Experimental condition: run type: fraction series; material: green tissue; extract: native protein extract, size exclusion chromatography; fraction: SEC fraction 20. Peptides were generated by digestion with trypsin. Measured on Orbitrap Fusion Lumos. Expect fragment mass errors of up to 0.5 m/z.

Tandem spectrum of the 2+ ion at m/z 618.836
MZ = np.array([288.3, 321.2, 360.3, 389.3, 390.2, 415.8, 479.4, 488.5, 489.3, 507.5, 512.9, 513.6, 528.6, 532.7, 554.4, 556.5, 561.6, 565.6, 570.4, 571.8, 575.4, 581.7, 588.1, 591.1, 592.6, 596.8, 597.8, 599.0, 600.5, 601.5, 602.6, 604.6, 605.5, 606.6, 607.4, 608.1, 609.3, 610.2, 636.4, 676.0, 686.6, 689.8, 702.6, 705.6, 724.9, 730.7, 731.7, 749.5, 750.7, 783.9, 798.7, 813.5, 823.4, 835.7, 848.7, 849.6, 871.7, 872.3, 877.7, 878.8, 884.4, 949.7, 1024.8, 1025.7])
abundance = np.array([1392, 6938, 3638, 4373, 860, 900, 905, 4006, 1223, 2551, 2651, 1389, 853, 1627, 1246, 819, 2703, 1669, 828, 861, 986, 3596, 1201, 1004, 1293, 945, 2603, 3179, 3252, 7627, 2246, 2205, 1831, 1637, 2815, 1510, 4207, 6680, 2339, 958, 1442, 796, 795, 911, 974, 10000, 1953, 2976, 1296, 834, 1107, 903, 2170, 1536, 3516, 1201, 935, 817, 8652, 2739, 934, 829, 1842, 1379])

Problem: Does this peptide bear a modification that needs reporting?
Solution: No, there is none to report.

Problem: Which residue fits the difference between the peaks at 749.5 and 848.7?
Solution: The separation is 99.2, consistent with valine (V) at residue mass 99.1.

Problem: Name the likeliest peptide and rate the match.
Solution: DPFFELVTLR
Posterior probability: 99%

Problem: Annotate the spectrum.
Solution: 288.3 y2, 360.3 b3, 389.3 y3, 390.2 y3 13C, 479.4 a4, 488.5 y4, 507.5 b4, 561.6 y9^2+, 601.5 y5, 602.6 y5 13C, 610.2 prec-H2O^2+, 636.4 b5, 730.7 y6, 731.7 y6 13C, 749.5 b6, 750.7 b6 13C, 848.7 b7, 849.6 b7 13C, 877.7 y7, 878.8 y7 13C, 949.7 b8, 1024.8 y8, 1025.7 y8 13C

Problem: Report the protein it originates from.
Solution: Apple domain-containing protein (SELMODRAFT_430784, D8TAI2), residues 101 to 110.

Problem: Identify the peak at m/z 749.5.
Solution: m/z 749.5 = b6; the first 6 residues (DPFFEL), charge 1+.

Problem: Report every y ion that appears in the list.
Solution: y2, y3, y4, y5, y6, y7, y8 and y9.